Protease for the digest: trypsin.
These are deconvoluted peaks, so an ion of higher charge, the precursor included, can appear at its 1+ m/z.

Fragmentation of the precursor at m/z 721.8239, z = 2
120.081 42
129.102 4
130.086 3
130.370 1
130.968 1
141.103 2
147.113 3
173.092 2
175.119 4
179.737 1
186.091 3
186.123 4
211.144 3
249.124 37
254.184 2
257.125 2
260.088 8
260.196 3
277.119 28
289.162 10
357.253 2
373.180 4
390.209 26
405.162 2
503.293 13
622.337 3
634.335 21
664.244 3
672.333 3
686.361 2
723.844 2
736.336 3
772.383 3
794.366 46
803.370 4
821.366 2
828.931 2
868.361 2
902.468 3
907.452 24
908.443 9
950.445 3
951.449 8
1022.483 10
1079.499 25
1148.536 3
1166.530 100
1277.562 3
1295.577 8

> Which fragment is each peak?
120.081,imm. F
175.119,y1
249.124,a2
260.088,internal-SGN[Deamidated]
277.119,b2
289.162,y3
373.180,y4-NH3
390.209,y4
405.162,internal-LC[Carbamidomethyl]M
503.293,y5
634.335,y6
794.366,y7
907.452,y8
1022.483,y9
1079.499,y10
1166.530,y11
1277.562,y12-H2O
1295.577,y12

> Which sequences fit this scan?
* FESGN[Deamidated]LC[Carbamidomethyl]MITGGR [confident, 99%]

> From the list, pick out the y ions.
y1, y3, y4, y5, y6, y7, y8, y9, y10, y11 and y12.

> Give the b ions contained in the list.
b2.

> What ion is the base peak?
At m/z 1166.530: y11, corresponding to the last 11 residues (SGNLCMITGGR), charge 1+.